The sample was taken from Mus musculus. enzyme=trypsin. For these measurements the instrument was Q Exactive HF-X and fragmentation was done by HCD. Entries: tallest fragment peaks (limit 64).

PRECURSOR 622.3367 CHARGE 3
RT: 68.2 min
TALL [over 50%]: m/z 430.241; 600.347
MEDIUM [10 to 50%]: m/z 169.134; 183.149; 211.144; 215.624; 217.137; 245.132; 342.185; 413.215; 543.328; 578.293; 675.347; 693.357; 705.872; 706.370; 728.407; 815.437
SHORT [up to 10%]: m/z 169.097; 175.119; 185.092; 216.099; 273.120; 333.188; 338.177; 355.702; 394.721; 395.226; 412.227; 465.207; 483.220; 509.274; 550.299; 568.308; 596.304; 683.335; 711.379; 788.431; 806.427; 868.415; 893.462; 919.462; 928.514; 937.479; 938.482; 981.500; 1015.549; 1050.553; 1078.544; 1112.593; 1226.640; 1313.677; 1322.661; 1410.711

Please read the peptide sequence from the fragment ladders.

With a charge of 3+, the precursor at m/z 622.3367 amounts to 1863.988 Da as a neutral molecule.

Reading the y ions from the C-terminus, with water plus a proton (19.018) as the start:
y1 175.119: +156.101 = R
y3 333.188: +158.069 = a gap that fits A + S, or G + T (order open)
y4 430.241: +97.053 = P
y5 543.328: +113.087 = L/I
y6 600.347: +57.019 = G
y7 728.407: +128.060 = Q
y8 815.437: +87.030 = S
y9 928.514: +113.077 = L/I
y10 1015.549: +87.035 = S
y11 1112.593: +97.044 = P
y? 1226.640: +114.047 = tentatively N, or G + G
y? 1313.677: +87.037 = S
y? 1410.711: +97.034 = P
Remainder from the last y ion to MH+: 454.28 = unidentified residues

b ions read from the N-terminal end; the starting point is a proton (1.007):
b2 245.132: +244.125 = a gap that fits F + P, or L/I + M (order open)
b3 342.185: +97.053 = P
b? 937.479: +595.294 = unidentified residues
b? 1050.553: +113.074 = L/I
b? 1322.661: +272.108 = unidentified residues

Between the cleavages of b 342.185 and y 1410.711, by the precursor mass: 113.11 = L/I

Reading, N- to C-terminus: [gap 244.125]PLPS[gap 114.047]PSLSQGLP[gap 158.069]R (unresolved stretches are given as masses). Mass does not tell L from I, so L stands for either.

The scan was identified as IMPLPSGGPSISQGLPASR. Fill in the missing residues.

244.125 Da is IM, whose residues add up to 244.125.
114.047 Da is GG, whose residues add up to 114.043.
158.069 Da is AS, whose residues add up to 158.069.
Total: 1863.988 Da calculated, 1863.988 Da from the precursor.

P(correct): 99%
Peak labels: 175.119 = y1; 333.188 = y3; 430.241 = y4; 215.624 = y4++; 543.328 = y5; 600.347 = y6; 728.407 = y7; 815.437 = y8; 928.514 = y9; 1015.549 = y10; 1112.593 = y11; 1226.640 = y13; 1313.677 = y14; 1410.711 = y15; 705.872 = y15++; 245.132 = b2; 342.185 = b3; 937.479 = b10; 1050.553 = b11; 1322.661 = b14; 412.227 = y4-H2O; 413.215 = y4-NH3; 711.379 = y7-NH3; 355.702 = y7-H2O++; 919.462 = b10-H2O; 217.137 = a2; 169.097 = int(PA); 183.149 = int(PL-CO); 185.092 = int(PS); 211.144 = int(PL); 216.099 = int(SQ); 273.120 = int(SQG); 395.226 = int(PLPS); 483.220 = int(PSGGPS); 509.274 = int(PLPSGG); 706.370 = y15++ 13C; 938.482 = b10 13C